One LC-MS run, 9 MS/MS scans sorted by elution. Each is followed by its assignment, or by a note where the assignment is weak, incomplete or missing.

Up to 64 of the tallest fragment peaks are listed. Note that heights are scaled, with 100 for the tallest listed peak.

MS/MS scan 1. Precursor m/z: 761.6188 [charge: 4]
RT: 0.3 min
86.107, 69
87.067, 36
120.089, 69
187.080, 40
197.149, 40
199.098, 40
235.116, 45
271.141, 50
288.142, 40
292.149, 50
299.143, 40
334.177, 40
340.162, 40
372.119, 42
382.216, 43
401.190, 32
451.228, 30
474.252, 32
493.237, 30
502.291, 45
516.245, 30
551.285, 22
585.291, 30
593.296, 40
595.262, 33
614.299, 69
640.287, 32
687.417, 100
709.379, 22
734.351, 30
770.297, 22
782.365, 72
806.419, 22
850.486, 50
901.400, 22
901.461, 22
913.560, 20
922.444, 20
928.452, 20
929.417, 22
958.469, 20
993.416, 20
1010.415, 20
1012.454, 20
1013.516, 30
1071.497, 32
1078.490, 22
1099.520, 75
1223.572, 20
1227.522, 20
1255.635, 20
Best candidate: MRIEHDFIGQMEISDEVYYGIQTLR
Confidence in the match: probable
Precursor error: -3.9 ppm; Intensity explained: 23%; Bond coverage: 7 of 24
Peak identities: 687.417: y6 | 850.486: y7 | 334.177: b5++ | 782.365: b6 | 929.417: b7 | 1099.520: b9 | 614.299: b10++

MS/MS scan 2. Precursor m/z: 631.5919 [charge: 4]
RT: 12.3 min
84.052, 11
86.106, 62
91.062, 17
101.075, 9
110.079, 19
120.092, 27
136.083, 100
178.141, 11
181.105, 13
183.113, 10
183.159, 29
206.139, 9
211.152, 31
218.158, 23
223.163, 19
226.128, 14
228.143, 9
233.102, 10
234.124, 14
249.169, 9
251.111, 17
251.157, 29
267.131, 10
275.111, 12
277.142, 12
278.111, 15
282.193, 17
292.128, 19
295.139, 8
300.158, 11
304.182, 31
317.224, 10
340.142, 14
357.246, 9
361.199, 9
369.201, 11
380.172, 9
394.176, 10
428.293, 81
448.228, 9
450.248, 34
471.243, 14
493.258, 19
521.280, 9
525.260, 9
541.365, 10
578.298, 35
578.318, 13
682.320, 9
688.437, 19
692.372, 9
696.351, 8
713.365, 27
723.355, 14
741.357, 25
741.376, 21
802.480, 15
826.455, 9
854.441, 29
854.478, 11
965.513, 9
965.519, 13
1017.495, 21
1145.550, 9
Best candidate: HLAQAGYIYQVGSGIYNFLPLAK
Confidence in the match: probable
Precursor error: +2.5 ppm; Intensity explained: 30%; Bond coverage: 10 of 22
Peak identities: 428.293: y4 | 541.365: y5 | 688.437: y6 | 802.480: y7 | 450.248: b4 | 521.280: b5 | 578.298: b6 | 741.376: b7 | 854.441: b8 | 723.355: b14++ | 826.455: y15-H2O++ | 304.182: b3-H2O | 713.365: a7 | 292.128: int AGY

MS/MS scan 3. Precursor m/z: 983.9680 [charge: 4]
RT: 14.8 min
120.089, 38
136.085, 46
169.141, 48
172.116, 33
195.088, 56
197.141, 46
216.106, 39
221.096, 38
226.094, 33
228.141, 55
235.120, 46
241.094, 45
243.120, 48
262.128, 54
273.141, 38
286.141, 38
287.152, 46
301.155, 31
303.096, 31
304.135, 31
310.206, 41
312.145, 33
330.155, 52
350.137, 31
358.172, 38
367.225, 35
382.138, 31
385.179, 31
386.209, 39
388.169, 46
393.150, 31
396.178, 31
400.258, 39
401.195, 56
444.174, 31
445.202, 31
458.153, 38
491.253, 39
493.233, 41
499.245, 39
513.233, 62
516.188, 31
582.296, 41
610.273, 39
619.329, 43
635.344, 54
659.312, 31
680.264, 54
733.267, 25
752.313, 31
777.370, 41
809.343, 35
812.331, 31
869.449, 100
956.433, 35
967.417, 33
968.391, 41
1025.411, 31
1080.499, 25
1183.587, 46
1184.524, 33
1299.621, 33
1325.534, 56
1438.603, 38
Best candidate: AGLQNSWMNFIVNNGNLNVTNANFSNQTPHGGFNLK
Confidence in the match: possible
Peak identities: 635.344: y6 | 869.449: y8 | 1299.621: y12

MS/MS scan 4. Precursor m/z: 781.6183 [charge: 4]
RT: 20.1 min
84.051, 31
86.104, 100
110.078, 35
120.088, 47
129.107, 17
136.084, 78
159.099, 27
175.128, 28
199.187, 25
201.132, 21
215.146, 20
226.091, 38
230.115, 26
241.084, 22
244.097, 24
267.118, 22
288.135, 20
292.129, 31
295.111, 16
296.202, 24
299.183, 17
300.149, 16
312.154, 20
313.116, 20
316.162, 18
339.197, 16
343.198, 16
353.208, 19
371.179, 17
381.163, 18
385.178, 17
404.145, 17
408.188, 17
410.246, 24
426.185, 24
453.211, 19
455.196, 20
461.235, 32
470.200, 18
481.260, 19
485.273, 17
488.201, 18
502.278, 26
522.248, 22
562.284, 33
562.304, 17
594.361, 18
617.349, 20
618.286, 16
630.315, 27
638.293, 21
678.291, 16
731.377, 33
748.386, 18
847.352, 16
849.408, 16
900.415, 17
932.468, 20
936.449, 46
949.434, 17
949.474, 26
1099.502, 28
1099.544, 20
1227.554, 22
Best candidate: TQISSNDTLLSMINQSYKYSTWTTNAR
Confidence in the match: probable
Precursor error: -17.2 ppm; Intensity explained: 11%; Bond coverage: 7 of 26
Peak identities: 562.304: y5 | 748.386: y6 | 849.408: y7 | 936.449: y8 | 1099.502: y9 | 230.115: b2 | 343.198: b3

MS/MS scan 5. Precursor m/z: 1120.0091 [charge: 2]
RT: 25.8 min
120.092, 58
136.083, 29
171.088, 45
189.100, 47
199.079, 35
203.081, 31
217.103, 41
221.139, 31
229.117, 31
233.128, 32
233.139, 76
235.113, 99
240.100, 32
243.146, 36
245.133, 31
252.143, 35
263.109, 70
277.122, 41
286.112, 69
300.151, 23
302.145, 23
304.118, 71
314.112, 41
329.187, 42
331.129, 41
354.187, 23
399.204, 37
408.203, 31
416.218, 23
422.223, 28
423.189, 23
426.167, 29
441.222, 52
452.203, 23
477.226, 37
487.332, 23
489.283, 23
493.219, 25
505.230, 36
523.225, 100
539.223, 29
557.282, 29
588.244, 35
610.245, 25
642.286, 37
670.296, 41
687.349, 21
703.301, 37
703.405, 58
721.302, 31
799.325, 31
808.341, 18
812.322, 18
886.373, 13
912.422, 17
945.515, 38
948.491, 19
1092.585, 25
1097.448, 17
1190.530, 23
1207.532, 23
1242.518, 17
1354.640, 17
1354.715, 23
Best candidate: TSDFSSPYFDFEIDTNLLK
Confidence in the match: probable
Precursor error: -14.8 ppm; Intensity explained: 14%; Bond coverage: 6 of 18
Peak identities: 487.332: y4 | 703.405: y6 | 945.515: y8 | 1092.585: y9 | 1354.715: y11 | 304.118: b3 | 286.112: b3-H2O

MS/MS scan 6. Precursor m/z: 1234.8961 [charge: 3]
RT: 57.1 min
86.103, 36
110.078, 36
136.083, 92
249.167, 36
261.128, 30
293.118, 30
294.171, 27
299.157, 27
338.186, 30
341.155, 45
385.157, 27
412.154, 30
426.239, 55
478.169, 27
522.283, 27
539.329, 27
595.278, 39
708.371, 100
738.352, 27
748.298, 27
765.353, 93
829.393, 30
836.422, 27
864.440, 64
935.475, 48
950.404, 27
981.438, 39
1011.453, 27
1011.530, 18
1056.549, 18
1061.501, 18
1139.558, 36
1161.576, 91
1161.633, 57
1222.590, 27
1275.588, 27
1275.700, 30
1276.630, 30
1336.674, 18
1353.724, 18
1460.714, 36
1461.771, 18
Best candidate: IGVHDNEVFQTLYYEAMMTGQNPENLIEQYR
Confidence in the match: possible
Peak identities: 338.186: y2 | 595.278: y4 | 708.371: y5 | 1161.576: y9 | 1460.714: y12 | 765.353: b7 | 1139.558: b10 | 1222.590: b11-H2O | 1336.674: b12-NH3

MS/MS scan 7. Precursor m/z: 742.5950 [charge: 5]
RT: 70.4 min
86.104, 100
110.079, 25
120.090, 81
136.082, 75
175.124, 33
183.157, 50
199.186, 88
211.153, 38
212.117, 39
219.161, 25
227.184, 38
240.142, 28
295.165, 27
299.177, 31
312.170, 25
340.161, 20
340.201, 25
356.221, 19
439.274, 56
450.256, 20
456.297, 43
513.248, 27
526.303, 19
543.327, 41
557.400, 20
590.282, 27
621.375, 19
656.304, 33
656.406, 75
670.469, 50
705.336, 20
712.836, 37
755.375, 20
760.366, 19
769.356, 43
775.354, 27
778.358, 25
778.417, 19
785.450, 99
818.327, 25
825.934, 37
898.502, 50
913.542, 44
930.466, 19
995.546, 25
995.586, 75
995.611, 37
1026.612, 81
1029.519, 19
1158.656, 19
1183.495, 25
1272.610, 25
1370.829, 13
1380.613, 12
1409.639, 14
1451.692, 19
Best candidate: LLAEAFDHFVEHKLINPTFVTQYPIEISPLAR
Confidence in the match: likely
Close rivals: LLAEAFDHFVEHQLINPTFVTQYPIEISPLAR (unlikely)
Another sequence also explains some of the peaks.
Peak identities, taking the likeliest candidate: 456.297: y4 | 543.327: y5 | 656.406: y6 | 785.450: y7 | 995.586: y9 | 1158.656: y10 | 1272.610: b11 | 705.336: b12++ | 825.934: b14++ | 439.274: y4-NH3 | 526.303: y5-NH3 | 513.248: int HFVE

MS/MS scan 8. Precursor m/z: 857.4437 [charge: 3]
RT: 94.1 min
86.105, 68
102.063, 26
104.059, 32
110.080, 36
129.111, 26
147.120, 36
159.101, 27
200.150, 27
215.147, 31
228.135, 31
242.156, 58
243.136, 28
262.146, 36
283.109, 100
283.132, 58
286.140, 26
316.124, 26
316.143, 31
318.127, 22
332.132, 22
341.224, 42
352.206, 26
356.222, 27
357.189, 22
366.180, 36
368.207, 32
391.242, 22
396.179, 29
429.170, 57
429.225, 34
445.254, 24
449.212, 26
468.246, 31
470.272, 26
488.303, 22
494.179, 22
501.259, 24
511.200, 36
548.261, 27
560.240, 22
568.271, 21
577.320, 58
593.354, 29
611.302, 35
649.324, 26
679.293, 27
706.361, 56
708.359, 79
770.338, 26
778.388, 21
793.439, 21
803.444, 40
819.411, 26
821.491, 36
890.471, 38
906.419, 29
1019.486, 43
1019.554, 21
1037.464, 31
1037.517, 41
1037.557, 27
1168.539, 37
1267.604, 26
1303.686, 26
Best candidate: LQVEHTISEMVSGLNLIEWMIK
Confidence in the match: probable
Precursor error: -7.4 ppm; Intensity explained: 19%; Bond coverage: 7 of 21
Peak identities: 391.242: y3 | 577.320: y4 | 706.361: y5 | 1303.686: y11 | 341.224: b3 | 708.359: b6 | 1037.517: b9 | 803.444: b7-H2O | 890.471: b8-H2O

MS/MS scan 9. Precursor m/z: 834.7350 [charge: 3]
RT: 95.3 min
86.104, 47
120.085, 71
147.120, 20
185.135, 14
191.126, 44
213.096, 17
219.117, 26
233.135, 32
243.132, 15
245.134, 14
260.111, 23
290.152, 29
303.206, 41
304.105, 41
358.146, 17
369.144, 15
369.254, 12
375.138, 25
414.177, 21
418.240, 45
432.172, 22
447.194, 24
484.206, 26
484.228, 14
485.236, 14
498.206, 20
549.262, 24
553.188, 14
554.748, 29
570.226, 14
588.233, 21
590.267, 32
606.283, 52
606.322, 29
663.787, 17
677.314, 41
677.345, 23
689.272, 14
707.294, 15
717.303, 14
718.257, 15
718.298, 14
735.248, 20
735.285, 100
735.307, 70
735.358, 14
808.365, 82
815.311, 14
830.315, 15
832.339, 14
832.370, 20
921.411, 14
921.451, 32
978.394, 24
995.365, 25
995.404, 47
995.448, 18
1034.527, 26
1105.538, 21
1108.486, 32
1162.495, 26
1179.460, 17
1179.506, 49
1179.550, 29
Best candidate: FPDSSSNPYLAFAAILMAGMDGVK
Confidence in the match: probable
Precursor error: -5.5 ppm; Intensity explained: 36%; Bond coverage: 13 of 23
Peak identities: 303.206: y3 | 549.262: y5 | 606.283: y6 | 677.314: y7 | 808.365: y8 | 921.451: y9 | 1034.527: y10 | 447.194: b4 | 735.285: b7 | 832.339: b8 | 995.404: b9 | 1108.486: b10 | 1179.550: b11 | 718.257: b7-NH3 | 815.311: b8-NH3 | 978.394: b9-NH3 | 1162.495: b11-NH3 | 707.294: a7

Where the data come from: Conditions of this sample: organism: Helicobacter pylori. The sample was digested using trypsin.